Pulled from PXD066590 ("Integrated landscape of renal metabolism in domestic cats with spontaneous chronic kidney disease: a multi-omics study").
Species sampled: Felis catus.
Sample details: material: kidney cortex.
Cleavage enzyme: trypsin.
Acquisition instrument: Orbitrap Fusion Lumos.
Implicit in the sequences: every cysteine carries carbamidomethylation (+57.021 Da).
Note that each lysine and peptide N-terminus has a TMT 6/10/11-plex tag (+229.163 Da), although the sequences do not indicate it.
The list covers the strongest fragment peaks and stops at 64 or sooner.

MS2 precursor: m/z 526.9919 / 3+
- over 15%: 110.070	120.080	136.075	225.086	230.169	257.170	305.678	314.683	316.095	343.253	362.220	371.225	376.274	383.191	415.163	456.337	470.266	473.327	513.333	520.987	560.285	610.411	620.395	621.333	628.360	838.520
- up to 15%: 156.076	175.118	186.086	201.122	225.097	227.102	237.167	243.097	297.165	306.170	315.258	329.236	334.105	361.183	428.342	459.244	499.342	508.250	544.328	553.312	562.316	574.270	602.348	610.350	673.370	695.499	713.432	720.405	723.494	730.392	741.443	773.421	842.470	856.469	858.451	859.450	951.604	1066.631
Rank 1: LLPGLDLN[Deamidated]HK
Probability correct: 99%
Modifications: deamidation on N8
Formula: C67[13C]8H125N15[15N]2O19
Theoretical neutral mass: 1577.9547 Da
Share of listed intensity explained: 64%
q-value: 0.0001
Observed mass: 1577.954 Da
Order taken from the database: P3-G4
Annotated peaks:
110.070 → imm H
230.169 → whole tag
257.170 → y2++
306.170 → y3-NH3++
314.683 → y3++
315.258 → a1
343.253 → b1
371.225 → y4++
376.274 → y1
383.191 → int PGLD
428.342 → a2
456.337 → b2
513.333 → y2
520.987 → precursor-H2O+++
553.312 → y8-H2O++
562.316 → y8++
602.348 → b9++
610.350 → y9-NH3++
610.411 → b4
628.360 → y3
695.499 → a5
723.494 → b5
741.443 → y4
838.520 → b6
856.469 → y5
951.604 → b7
1066.631 → b8